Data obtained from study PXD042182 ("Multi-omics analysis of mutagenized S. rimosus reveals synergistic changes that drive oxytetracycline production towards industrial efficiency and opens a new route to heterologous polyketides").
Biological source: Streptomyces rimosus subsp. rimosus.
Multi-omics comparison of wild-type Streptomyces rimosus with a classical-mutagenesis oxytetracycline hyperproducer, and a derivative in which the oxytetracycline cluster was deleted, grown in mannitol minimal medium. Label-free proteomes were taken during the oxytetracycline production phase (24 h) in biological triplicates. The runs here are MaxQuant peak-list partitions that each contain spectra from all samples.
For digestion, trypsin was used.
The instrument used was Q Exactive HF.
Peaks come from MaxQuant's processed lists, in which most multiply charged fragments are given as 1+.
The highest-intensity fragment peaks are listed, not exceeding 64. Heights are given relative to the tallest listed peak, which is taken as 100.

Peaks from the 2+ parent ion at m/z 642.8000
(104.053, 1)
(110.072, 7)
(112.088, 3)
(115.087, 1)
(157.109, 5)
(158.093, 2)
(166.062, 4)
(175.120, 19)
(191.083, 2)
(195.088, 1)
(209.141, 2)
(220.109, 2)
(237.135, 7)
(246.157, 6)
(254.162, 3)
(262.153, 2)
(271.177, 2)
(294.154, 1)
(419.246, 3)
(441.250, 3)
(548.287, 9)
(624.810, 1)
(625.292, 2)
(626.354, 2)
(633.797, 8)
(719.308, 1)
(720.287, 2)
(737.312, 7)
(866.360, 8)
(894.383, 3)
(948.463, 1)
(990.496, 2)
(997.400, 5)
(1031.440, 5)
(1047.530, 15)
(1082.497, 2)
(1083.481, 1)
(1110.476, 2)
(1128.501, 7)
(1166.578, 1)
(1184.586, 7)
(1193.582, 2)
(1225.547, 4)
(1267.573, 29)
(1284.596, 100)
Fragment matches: 104.053 [Imm-M], 110.072 [Imm-H], 112.088 [Imm-R-NH3], 157.109 [y_1-H2O], 158.093 [y_1-NH3], 175.120 [y_1], 237.135 [b_2-NH3], 254.162 [b_2], 271.177 [y_2-NH3], 419.246 [y_3], 548.287 [y_4], 633.797 [prec-H2O++], 719.308 [b_6-H2O], 720.287 [b_6-NH3], 737.312 [b_6], 866.360 [b_7], 894.383 [y_7], 997.400 [b_8], 1031.440 [y_8], 1082.497 [a_9], 1110.476 [b_9], 1128.501 [y_9], 1284.596 [prec]
Proposed sequence: RPHC(cam)ADEMIR
Est. probability: 0.99
Mods: carbamidomethylation on C4 | Precursor mass error: -0.7 ppm | Explained intensity: 69% | Bonds covered: 7 of 9 | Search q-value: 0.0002 | Source protein: Pyridoxamine 5'-phosphate oxidase (SRIMR7_02475, A0ABY3YSN9) | Residues: 101-110 | Taxon: Streptomyces rimosus